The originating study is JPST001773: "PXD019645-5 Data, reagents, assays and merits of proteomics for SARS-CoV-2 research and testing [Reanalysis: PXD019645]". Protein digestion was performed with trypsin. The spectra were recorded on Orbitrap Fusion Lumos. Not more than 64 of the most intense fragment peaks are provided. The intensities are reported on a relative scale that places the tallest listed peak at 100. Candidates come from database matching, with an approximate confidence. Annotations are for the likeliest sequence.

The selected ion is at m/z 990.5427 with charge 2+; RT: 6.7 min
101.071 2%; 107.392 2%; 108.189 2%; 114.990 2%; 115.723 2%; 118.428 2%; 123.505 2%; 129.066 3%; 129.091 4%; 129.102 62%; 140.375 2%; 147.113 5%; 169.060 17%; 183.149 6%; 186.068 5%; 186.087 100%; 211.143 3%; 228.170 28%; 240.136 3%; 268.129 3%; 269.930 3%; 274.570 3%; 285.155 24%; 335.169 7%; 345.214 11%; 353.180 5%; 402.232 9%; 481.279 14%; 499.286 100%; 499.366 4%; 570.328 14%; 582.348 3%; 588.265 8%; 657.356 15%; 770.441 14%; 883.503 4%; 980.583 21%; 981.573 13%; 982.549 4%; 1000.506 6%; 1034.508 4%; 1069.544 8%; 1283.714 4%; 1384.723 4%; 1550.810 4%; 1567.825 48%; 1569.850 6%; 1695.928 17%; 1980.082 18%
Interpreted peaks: {"147.113": "y1", "345.214": "y3", "402.232": "y4", "499.286": "y5", "570.328": "y6", "657.356": "y7", "770.441": "y8", "980.583": "y10", "1567.825": "y16", "1695.928": "y17", "186.087": "b2", "285.155": "b3", "1000.506": "b10", "129.102": "y1-H2O", "481.279": "y5-H2O", "1550.810": "y16-NH3", "169.060": "b2-NH3", "268.129": "b3-NH3", "1980.082": "parent", "183.149": "PI-CO internal", "211.143": "PI internal", "228.170": "VK internal", "353.180": "PGPT internal", "588.265": "PSTSSQ internal", "101.071": "imm(Q)"}
Best candidate: GQVKPSTSSQPILSAPGPTK
Estimated confidence: high, 99%
Mods: none; Mass error: +1.1 ppm; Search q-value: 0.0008; Observed mass: 1979.071 Da; Residues the ladder does not order: G1-Q2, P5-Q10, P11-I12, P18-T19